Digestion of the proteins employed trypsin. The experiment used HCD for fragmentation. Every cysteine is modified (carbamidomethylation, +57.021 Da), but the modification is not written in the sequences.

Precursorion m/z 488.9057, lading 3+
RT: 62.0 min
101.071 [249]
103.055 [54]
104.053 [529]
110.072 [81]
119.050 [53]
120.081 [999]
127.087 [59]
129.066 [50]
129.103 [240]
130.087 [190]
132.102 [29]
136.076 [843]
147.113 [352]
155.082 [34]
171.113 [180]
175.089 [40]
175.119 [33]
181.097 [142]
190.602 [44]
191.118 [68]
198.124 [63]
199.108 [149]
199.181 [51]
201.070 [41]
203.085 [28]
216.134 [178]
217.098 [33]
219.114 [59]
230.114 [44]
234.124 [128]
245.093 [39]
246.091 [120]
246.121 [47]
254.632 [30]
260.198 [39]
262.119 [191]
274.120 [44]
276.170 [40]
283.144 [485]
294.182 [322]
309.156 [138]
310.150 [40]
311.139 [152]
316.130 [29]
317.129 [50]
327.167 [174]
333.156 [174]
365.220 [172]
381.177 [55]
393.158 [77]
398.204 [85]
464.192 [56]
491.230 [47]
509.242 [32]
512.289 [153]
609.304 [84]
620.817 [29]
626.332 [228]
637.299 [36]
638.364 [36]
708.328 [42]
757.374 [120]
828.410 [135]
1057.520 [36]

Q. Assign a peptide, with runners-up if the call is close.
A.
1. YFPTQAMNFAFK: 0.99

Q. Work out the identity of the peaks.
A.
| m/z | ion |
|---|---|
| 101.071 | imm. Q |
| 104.053 | imm. M |
| 120.081 | imm. F |
| 129.103 | y1-H2O |
| 130.087 | y1-NH3 |
| 136.076 | imm. Y |
| 147.113 | y1 |
| 171.113 | internal PT-CO |
| 175.089 | internal AM-CO |
| 181.097 | internal PT-H2O |
| 191.118 | internal FA-CO |
| 199.108 | internal PT |
| 203.085 | internal AM |
| 219.114 | internal FA |
| 230.114 | internal TQ |
| 234.124 | internal NF-CO |
| 246.091 | internal MN |
| 262.119 | internal NF |
| 276.170 | y2-H2O |
| 283.144 | a2 |
| 294.182 | y2 |
| 309.156 | internal PTQ-H2O |
| 311.139 | b2 |
| 317.129 | internal AMN |
| 327.167 | internal PTQ |
| 333.156 | internal NFA |
| 365.220 | y3 |
| 393.158 | internal MNF |
| 398.204 | internal PTQA |
| 491.230 | b4-H2O |
| 509.242 | b4 |
| 512.289 | y4 |
| 609.304 | y5-NH3 |
| 626.332 | y5 |
| 637.299 | b5 |
| 708.328 | b6 |
| 757.374 | y6 |
| 828.410 | y7 |
| 1057.520 | y9 |